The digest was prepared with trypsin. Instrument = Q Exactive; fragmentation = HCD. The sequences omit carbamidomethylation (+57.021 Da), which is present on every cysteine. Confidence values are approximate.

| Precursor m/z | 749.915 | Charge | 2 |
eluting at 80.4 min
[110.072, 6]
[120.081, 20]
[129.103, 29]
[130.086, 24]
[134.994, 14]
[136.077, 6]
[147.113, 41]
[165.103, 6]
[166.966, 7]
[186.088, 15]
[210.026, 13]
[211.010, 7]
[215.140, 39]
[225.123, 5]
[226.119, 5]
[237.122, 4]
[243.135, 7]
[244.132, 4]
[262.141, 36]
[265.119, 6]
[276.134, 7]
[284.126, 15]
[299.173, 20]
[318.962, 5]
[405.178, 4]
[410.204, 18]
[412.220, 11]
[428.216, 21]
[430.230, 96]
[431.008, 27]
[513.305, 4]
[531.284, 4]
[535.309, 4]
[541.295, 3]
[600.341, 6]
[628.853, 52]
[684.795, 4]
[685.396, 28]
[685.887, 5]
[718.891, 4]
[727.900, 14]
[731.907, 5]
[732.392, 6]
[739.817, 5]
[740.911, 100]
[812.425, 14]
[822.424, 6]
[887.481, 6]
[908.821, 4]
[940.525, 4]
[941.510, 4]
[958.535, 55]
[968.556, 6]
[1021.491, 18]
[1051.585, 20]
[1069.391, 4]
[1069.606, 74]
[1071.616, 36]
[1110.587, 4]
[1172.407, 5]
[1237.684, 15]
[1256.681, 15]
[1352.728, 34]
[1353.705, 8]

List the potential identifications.
ELGQIGTRLTPADK
Conf.: 99%
Also possible: none close

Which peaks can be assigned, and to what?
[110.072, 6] [?]
[120.081, 20] [?]
[129.103, 29] [y1-18]
[130.086, 24] [y1-17]
[134.994, 14] [?]
[136.077, 6] [?]
[147.113, 41] [y1]
[165.103, 6] [?]
[166.966, 7] [?]
[186.088, 15] [int(GQ)]
[210.026, 13] [?]
[211.010, 7] [?]
[215.140, 39] [a2]
[225.123, 5] [b2-18]
[226.119, 5] [?]
[237.122, 4] [?]
[243.135, 7] [b2]
[244.132, 4] [y2-18]
[262.141, 36] [y2]
[265.119, 6] [?]
[276.134, 7] [?]
[284.126, 15] [int(PAD)]
[299.173, 20] [int(LGQ)]
[318.962, 5] [?]
[405.178, 4] [?]
[410.204, 18] [b4-18]
[412.220, 11] [y4-18]
[428.216, 21] [b4]
[430.230, 96] [y4]
[431.008, 27] [?]
[513.305, 4] [a5]
[531.284, 4] [y5]
[535.309, 4] [b10^2+]
[541.295, 3] [b5]
[600.341, 6] [y11^2+]
[628.853, 52] [y12^2+]
[684.795, 4] [?]
[685.396, 28] [y13^2+]
[685.887, 5] [?]
[718.891, 4] [?]
[727.900, 14] [?]
[731.907, 5] [?]
[732.392, 6] [?]
[739.817, 5] [?]
[740.911, 100] [precursor-18^2+]
[812.425, 14] [?]
[822.424, 6] [?]
[887.481, 6] [?]
[908.821, 4] [?]
[940.525, 4] [y9-18]
[941.510, 4] [y9-17]
[958.535, 55] [y9]
[968.556, 6] [b9]
[1021.491, 18] [?]
[1051.585, 20] [b10-18]
[1069.391, 4] [?]
[1069.606, 74] [b10]
[1071.616, 36] [y10]
[1110.587, 4] [?]
[1172.407, 5] [?]
[1237.684, 15] [b12]
[1256.681, 15] [?]
[1352.728, 34] [b13]
[1353.705, 8] [?]

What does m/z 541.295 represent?
The peak at m/z 541.295 is b5: the first 5 residues (ELGQI), charge 1+.

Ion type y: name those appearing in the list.
y1, y2, y4, y5, y9, y10, y11, y12 and y13.